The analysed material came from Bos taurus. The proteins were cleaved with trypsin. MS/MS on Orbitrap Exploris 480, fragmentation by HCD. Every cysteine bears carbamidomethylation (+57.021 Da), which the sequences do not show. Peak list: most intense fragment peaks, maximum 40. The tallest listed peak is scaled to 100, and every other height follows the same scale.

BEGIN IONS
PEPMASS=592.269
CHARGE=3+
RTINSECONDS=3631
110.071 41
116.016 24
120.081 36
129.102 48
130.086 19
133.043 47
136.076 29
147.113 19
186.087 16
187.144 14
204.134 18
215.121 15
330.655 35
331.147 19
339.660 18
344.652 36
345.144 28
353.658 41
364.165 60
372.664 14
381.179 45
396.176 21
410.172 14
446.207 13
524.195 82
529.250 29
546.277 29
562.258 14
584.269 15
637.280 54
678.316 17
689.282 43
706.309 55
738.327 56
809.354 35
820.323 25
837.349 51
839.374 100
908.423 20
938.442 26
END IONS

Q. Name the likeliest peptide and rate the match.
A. QFRNCMVTTLCCGK
How sure: 99%
Other contenders: none close

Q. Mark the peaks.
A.
147.113 → y1
204.134 → y2
364.165 → y3
524.195 → y4
637.280 → y5
738.327 → y6
839.374 → y7
938.442 → y8
546.277 → b4
706.309 → b5
353.658 → b5++
837.349 → b6
129.102 → y1-H2O
130.086 → y1-NH3
529.250 → b4-NH3
689.282 → b5-NH3
344.652 → b5-H2O++
345.144 → b5-NH3++
820.323 → b6-NH3
410.172 → b6-H2O++
678.316 → a5
809.354 → a6
120.081 → immonium F
133.043 → immonium C(cam)

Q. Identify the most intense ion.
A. Peak at m/z 839.374, assigned y7: the last 7 residues (TTLCCGK), charge 1+.

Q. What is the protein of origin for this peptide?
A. Rhodopsin (RHO, P02699), residues 312 to 325.

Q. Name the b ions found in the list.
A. b4, b5 and b6.

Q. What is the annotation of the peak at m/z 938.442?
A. m/z 938.442 is due to y8, that is, the last 8 residues (VTTLCCGK), charge 1+.